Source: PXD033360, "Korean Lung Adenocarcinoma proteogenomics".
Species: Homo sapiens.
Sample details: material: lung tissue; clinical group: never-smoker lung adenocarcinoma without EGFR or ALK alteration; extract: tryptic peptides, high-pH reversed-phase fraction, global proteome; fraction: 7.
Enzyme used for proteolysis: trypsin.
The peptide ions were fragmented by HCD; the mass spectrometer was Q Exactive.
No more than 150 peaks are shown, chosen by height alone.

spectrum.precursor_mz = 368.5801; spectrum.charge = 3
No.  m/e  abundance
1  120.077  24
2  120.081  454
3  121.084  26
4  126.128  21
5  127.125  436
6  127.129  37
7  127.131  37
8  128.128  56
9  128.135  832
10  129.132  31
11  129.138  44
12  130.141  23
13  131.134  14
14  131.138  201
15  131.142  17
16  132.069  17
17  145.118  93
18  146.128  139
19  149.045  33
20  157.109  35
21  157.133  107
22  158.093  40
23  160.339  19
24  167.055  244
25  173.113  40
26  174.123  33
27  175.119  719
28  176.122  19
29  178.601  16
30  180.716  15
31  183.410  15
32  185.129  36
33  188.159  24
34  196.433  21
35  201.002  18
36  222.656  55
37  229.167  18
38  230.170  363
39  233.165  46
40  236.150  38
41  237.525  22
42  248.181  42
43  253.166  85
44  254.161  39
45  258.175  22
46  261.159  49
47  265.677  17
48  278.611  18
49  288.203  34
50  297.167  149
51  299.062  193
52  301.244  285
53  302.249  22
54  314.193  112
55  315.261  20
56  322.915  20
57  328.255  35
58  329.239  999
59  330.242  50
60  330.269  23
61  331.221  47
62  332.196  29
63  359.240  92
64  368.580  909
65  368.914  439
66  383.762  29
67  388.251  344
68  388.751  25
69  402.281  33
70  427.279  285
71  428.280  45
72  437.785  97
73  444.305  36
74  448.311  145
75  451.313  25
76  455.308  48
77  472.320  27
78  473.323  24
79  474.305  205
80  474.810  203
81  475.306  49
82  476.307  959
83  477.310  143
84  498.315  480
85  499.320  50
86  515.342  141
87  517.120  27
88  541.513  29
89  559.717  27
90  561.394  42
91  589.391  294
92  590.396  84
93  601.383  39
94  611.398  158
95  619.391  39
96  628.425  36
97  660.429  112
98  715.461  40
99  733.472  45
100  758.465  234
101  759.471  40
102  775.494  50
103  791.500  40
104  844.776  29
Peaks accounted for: 175.119 is y1, 331.221 is y2, 444.305 is y3, 222.656 is y3++, 515.342 is y4, 258.175 is y4++, 628.425 is y5, 775.494 is y6, 388.251 is y6++, 329.239 is b1, 476.307 is b2, 589.391 is b3, 660.429 is b4, 157.109 is y1-H2O, 158.093 is y1-NH3, 314.193 is y2-NH3, 427.279 is y3-NH3, 498.315 is y4-NH3, 611.398 is y5-NH3, 758.465 is y6-NH3, 301.244 is a1, 448.311 is a2, 561.394 is a3, 368.580 is prec+++, 157.133 is int(LA-CO), 185.129 is int(LA), 233.165 is int(FL-CO), 261.159 is int(FL), 332.196 is int(FLA), 120.081 is immonium F, 230.170 is tag ion, 126.128 is reporter ion, 127.125 is reporter ion, 127.129 is reporter ion, 127.131 is reporter ion, 128.128 is reporter ion, 128.135 is reporter ion, 129.132 is reporter ion, 129.138 is reporter ion, 130.141 is reporter ion, 131.134 is reporter ion, 131.138 is reporter ion, 131.142 is reporter ion, 121.084 is immonium F 13C, 176.122 is y1 13C, 302.249 is a1 13C, 330.242 is b1 13C, 368.914 is prec+++ 13C, 388.751 is y6++ 13C, 428.280 is y3-NH3 13C, 477.310 is b2 13C, 499.320 is y4-NH3 13C, 590.396 is b3 13C, 759.471 is y6-NH3 13C
Best hit: (tmt)-VFLAIRR
Probability correct: 99%
Mods: a TMT 6/10/11-plex tag on the N-terminus
Precursor mass error: +0.6 ppm
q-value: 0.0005
Protein: Stanniocalcin-1 (STC1, P52823)
Position in protein: 107-113
Taxon: Homo sapiens
Measured neutral mass: 1102.718 Da
Order not shown by the fragments: none